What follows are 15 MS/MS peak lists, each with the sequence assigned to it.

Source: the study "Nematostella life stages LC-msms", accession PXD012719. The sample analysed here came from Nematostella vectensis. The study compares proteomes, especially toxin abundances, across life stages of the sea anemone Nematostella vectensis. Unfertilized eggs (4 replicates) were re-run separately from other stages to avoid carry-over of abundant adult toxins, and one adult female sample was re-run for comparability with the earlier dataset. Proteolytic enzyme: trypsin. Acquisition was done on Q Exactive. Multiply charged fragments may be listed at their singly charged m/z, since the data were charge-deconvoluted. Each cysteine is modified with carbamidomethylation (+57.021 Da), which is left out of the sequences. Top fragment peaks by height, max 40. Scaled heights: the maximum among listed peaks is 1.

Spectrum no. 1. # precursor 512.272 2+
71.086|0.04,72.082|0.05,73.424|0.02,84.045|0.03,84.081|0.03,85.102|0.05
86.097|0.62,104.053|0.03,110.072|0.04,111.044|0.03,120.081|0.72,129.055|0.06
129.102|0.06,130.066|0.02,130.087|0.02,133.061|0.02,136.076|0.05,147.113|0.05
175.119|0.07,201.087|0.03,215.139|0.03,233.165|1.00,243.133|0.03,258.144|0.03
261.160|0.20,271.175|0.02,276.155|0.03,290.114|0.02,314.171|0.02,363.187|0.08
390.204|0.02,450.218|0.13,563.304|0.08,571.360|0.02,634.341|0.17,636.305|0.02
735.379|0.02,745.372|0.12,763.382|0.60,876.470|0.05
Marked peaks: 147.113 is y_1 | 276.155 is y_2 | 363.187 is y_3 | 450.218 is y_4 | 563.304 is y_5 | 634.341 is y_6 | 763.382 is y_7 | 876.470 is y_8 | 261.160 is b_2 | 390.204 is b_3 | 129.102 is y_1-H2O | 130.087 is y_1-NH3 | 258.144 is y_2-H2O | 745.372 is y_7-H2O | 233.165 is a_2 | 201.087 is EA internal | 215.139 is IE-CO internal | 243.133 is IE internal | 314.171 is IEA internal | 84.045 is immonium E-H2O | 84.081 is immonium K-NH3 | 86.097 is immonium L/I | 120.081 is immonium F
ID: FIEALSSEK
P(correct): 99%

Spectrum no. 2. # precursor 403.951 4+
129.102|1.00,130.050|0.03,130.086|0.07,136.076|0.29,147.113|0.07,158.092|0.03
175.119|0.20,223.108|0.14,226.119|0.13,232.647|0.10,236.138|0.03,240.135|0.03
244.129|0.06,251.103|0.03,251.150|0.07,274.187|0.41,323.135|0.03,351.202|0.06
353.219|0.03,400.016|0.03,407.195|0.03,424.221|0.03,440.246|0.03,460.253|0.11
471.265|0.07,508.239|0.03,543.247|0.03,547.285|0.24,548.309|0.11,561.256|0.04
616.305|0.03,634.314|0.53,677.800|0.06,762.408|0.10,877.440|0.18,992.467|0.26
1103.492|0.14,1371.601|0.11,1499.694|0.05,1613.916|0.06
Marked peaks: 175.119 is y_1 | 274.187 is y_2 | 460.253 is y_4 | 547.285 is y_5 | 634.314 is y_6 | 762.408 is y_7 | 877.440 is y_8 | 992.467 is y_9 | 561.256 is y_10^2 | 1371.601 is y_12 | 1499.694 is y_13 | 158.092 is y_1-NH3 | 616.305 is y_6-H2O | 1103.492 is y_10-H2O | 677.800 is y_12-NH3^2 | 223.108 is SY-CO internal | 244.129 is DK internal | 251.103 is SY internal | 508.239 is KSYE internal | 136.076 is immonium Y
ID: LKSYEDDKSSGEVR
P(correct): 99%

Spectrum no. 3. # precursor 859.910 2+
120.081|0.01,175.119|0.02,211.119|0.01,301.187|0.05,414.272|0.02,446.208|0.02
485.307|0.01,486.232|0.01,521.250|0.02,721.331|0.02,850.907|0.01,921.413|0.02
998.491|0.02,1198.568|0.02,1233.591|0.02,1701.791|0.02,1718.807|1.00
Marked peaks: 175.119 is y_1 | 521.250 is y_4 | 721.331 is y_6 | 921.413 is y_8 | 1233.591 is y_11 | 486.232 is b_4 | 998.491 is b_9 | 1198.568 is b_11 | 211.119 is b_2-NH3 | 850.907 is prec-H2O^2 | 1718.807 is prec
ID: AREEAQLAEAESMQR
P(correct): 90%

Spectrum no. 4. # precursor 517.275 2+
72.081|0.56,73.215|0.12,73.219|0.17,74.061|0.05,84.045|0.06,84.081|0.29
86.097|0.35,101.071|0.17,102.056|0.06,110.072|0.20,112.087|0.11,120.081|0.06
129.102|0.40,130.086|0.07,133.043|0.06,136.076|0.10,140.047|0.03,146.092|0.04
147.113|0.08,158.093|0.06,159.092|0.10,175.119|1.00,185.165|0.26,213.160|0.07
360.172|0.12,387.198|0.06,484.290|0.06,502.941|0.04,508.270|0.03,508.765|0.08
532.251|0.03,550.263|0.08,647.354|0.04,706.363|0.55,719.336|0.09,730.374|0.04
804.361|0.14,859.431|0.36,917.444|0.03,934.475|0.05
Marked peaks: 175.119 is y_1 | 387.198 is y_3 | 550.263 is y_4 | 706.363 is y_5 | 934.475 is y_7 | 213.160 is b_2 | 484.290 is b_4 | 647.354 is b_5 | 859.431 is b_7 | 158.093 is y_1-NH3 | 532.251 is y_4-H2O | 804.361 is y_6-NH3 | 917.444 is y_7-NH3 | 185.165 is a_2 | 508.270 is prec-H2O^2 | 508.765 is prec-NH3^2 | 72.081 is immonium V | 86.097 is immonium L/I | 112.087 is immonium R-NH3 | 136.076 is immonium Y
ID: VLDRYPDR
P(correct): 99%

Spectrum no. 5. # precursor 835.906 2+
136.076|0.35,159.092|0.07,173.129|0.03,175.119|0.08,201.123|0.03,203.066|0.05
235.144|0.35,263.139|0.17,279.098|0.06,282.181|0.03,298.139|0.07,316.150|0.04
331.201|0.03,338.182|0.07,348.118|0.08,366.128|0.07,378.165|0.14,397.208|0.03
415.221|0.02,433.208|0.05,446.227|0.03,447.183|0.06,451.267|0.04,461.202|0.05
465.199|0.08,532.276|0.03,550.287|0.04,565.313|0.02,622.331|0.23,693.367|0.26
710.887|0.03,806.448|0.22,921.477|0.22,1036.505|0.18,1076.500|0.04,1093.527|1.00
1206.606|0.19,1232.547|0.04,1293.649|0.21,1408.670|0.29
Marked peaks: 175.119 is y_1 | 338.182 is y_2 | 451.267 is y_3 | 565.313 is y_4 | 622.331 is y_5 | 693.367 is y_6 | 806.448 is y_7 | 921.477 is y_8 | 1036.505 is y_9 | 1093.527 is y_10 | 1206.606 is y_11 | 1293.649 is y_12 | 1408.670 is y_13 | 263.139 is b_2 | 378.165 is b_3 | 465.199 is b_4 | 1076.500 is y_10-NH3 | 447.183 is b_4-H2O | 235.144 is a_2 | 173.129 is SL-CO internal | 201.123 is SL internal | 203.066 is DS internal | 279.098 is YD internal | 298.139 is DSL-H2O internal | 316.150 is DSL internal | 348.118 is YDS-H2O internal | 366.128 is YDS internal | 136.076 is immonium Y
ID: VYDSLGDDLAGNLYR
P(correct): 99%

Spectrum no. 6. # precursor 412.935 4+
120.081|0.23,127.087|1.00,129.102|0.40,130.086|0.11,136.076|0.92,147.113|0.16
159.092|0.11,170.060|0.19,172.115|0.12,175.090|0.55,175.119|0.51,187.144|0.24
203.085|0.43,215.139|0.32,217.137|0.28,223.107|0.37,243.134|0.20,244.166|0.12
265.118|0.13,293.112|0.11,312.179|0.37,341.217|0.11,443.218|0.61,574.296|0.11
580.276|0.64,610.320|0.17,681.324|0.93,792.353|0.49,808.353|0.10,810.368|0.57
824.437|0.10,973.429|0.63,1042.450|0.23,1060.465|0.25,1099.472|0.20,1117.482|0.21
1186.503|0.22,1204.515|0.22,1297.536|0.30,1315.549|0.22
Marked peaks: 175.119 is y_1 | 312.179 is y_2 | 443.218 is y_3 | 580.276 is y_4 | 681.324 is y_5 | 810.368 is y_6 | 973.429 is y_7 | 1060.465 is y_8 | 1117.482 is y_9 | 1204.515 is y_10 | 203.085 is b_2 | 792.353 is y_6-H2O | 1042.450 is y_8-H2O | 1099.472 is y_9-H2O | 1186.503 is y_10-H2O | 1315.549 is y_11-H2O | 175.090 is a_2 | 215.139 is IE-CO internal | 243.134 is IE internal | 265.118 is YE-CO internal | 293.112 is YE internal | 136.076 is immonium Y
ID: AMIESGSYETHMHR
P(correct): 99%

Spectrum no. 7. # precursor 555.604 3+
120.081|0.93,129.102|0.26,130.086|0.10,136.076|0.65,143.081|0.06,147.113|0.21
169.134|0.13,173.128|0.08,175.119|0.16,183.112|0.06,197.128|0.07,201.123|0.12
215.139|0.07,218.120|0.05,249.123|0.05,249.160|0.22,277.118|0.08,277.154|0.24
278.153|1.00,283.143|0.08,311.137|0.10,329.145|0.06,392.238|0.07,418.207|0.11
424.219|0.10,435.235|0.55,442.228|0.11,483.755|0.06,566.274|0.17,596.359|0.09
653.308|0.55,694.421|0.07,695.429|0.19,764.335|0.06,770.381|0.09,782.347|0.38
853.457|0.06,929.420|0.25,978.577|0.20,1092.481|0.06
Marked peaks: 175.119 is y_1 | 435.235 is y_3 | 218.120 is y_3^2 | 566.274 is y_4 | 653.308 is y_5 | 782.347 is y_6 | 929.420 is y_7 | 1092.481 is y_8 | 201.123 is b_2 | 418.207 is y_3-NH3 | 764.335 is y_6-H2O | 183.112 is b_2-H2O | 442.228 is b_5-H2O | 173.128 is a_2 | 249.123 is FE-CO internal | 249.160 is IY-CO internal | 277.118 is FE internal | 277.154 is IY internal | 283.143 is YF-CO internal | 311.137 is YF internal | 120.081 is immonium F | 136.076 is immonium Y
ID: ISATSIYFESMPYR
P(correct): 99%

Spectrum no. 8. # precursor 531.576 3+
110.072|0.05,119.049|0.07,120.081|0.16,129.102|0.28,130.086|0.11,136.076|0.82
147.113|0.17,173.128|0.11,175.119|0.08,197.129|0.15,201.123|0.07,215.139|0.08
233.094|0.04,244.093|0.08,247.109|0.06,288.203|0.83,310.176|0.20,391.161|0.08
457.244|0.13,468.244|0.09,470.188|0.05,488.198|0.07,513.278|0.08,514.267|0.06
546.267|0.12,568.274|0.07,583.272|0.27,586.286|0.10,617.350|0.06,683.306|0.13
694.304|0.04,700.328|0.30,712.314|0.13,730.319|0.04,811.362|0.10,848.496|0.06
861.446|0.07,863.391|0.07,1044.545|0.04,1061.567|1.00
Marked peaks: 147.113 is y_1 | 310.176 is y_2 | 457.244 is y_3 | 586.286 is y_4 | 700.328 is y_5 | 863.391 is y_6 | 730.319 is b_6 | 129.102 is y_1-H2O | 130.086 is y_1-NH3 | 568.274 is y_4-H2O | 683.306 is y_5-NH3 | 468.244 is b_4-H2O | 583.272 is b_5-H2O | 712.314 is b_6-H2O | 215.139 is a_2 | 244.093 is NE internal | 391.161 is NEF internal | 488.198 is KDDE internal | 120.081 is immonium F | 136.076 is immonium Y
ID: EIKDDEYNEFYK
P(correct): 99%

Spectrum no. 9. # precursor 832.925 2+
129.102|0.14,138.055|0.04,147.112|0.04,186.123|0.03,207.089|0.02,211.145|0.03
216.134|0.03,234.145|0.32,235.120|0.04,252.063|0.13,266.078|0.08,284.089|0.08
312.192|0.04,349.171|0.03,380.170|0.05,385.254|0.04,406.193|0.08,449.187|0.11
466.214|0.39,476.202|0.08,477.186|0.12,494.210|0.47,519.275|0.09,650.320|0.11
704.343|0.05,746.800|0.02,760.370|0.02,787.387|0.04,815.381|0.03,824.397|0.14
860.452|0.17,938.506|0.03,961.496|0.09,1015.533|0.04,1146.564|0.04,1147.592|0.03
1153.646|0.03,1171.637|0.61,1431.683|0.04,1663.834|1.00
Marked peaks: 147.112 is y_1 | 234.145 is y_2 | 349.171 is y_3 | 406.193 is y_4 | 519.275 is y_5 | 650.320 is y_6 | 860.452 is y_8 | 961.496 is y_9 | 1171.637 is y_11 | 494.210 is b_6 | 704.343 is b_8 | 1015.533 is b_11 | 1146.564 is b_12 | 129.102 is y_1-H2O | 216.134 is y_2-H2O | 476.202 is b_6-H2O | 477.186 is b_6-NH3 | 787.387 is b_9-H2O | 466.214 is a_6 | 211.145 is PI internal | 235.120 is HP internal | 312.192 is PIT internal | 380.170 is ANGH internal
ID: GGANGHPITPIMLGDSK
P(correct): 99%

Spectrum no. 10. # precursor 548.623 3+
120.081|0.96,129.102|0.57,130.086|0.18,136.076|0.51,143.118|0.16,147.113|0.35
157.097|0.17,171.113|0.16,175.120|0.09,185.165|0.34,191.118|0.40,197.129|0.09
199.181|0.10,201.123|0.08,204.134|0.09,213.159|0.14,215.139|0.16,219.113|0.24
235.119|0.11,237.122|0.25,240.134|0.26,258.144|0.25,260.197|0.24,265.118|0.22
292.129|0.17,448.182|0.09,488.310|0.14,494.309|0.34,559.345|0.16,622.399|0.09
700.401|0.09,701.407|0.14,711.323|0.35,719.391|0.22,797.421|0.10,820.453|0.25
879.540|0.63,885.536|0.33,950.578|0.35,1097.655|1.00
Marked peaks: 147.113 is y_1 | 260.197 is y_2 | 488.310 is y_4 | 559.345 is y_5 | 820.453 is y_7 | 171.113 is b_2 | 711.323 is b_7 | 129.102 is y_1-H2O | 130.086 is y_1-NH3 | 143.118 is a_2 | 448.182 is NFAD internal | 120.081 is immonium F
ID: VAVHSCGINFADILK
P(correct): 99%

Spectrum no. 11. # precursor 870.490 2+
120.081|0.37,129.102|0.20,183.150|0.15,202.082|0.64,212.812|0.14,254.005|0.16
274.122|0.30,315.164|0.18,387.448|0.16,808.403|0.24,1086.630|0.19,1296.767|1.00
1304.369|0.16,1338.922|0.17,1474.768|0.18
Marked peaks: 1086.630 is y_9 | 1296.767 is y_11 | 202.082 is b_2 | 315.164 is b_3
ID: SNLEPLLNLMLDIVR
P(correct): 90%

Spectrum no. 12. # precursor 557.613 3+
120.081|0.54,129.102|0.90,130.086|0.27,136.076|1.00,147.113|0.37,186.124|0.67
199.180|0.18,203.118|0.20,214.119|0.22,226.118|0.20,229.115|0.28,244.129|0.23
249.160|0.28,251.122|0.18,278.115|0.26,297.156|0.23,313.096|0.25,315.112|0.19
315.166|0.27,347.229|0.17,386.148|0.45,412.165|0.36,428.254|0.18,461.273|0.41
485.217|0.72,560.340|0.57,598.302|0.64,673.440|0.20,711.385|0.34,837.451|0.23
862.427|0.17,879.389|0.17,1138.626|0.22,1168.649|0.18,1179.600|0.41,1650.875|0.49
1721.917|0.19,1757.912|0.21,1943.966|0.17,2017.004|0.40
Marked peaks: 147.113 is y_1 | 862.427 is y_7 | 1179.600 is y_10 | 214.119 is b_2 | 129.102 is y_1-H2O | 130.086 is y_1-NH3 | 186.124 is a_2 | 120.081 is immonium F
ID: NVFMGFLNNEEKTK
P(correct): 90%

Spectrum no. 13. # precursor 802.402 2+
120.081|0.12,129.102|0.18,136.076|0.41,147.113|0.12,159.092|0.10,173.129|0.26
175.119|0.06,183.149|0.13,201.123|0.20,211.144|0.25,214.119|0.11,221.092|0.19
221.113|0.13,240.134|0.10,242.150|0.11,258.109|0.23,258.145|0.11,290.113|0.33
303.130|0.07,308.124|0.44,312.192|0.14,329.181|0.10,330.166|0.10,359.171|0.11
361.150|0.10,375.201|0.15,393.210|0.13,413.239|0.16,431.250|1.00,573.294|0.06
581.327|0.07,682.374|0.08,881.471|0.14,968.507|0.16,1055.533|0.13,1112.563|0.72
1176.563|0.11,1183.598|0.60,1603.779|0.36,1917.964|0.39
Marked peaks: 147.113 is y_1 | 881.471 is y_8 | 968.507 is y_9 | 1055.533 is y_10 | 1112.563 is y_11 | 1183.598 is y_12 | 221.092 is b_2 | 308.124 is b_3 | 129.102 is y_1-H2O | 290.113 is b_3-H2O | 240.134 is GSI-H2O internal | 242.150 is IAG internal | 258.145 is GSI internal | 303.130 is AGSS internal | 329.181 is GSIA internal | 120.081 is immonium F | 136.076 is immonium Y
ID: YGSIAGSSSSFNSVIK
P(correct): 99%

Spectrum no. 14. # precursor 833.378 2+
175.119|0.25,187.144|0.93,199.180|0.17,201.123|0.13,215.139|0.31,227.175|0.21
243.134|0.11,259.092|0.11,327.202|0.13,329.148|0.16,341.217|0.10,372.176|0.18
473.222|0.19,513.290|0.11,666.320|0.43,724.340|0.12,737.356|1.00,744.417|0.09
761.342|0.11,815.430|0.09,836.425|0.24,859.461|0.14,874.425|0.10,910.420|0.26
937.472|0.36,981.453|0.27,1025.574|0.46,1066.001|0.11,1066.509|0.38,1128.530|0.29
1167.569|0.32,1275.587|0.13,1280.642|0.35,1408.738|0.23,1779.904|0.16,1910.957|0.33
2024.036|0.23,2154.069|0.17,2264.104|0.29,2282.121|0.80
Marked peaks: 175.119 is y_1 | 724.340 is y_5 | 910.420 is y_6 | 981.453 is y_7 | 1128.530 is y_8
ID: FDQFFAWFWSER
P(correct): 90%

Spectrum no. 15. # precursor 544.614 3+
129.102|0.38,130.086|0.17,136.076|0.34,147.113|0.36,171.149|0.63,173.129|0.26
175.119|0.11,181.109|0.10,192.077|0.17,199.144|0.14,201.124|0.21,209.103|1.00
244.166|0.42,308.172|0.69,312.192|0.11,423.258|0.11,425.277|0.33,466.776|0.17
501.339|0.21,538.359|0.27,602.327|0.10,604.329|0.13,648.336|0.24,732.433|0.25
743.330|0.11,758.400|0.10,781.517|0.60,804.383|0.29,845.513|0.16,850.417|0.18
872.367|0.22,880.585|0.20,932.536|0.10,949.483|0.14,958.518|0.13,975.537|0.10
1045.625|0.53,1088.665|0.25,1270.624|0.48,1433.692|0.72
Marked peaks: 147.113 is y_1 | 850.417 is y_8 | 949.483 is y_9 | 1270.624 is y_12 | 1433.692 is y_13 | 199.144 is b_2 | 129.102 is y_1-H2O | 130.086 is y_1-NH3 | 171.149 is a_2 | 136.076 is immonium Y
ID: VVYPSHVDLSSDSVK
P(correct): 90%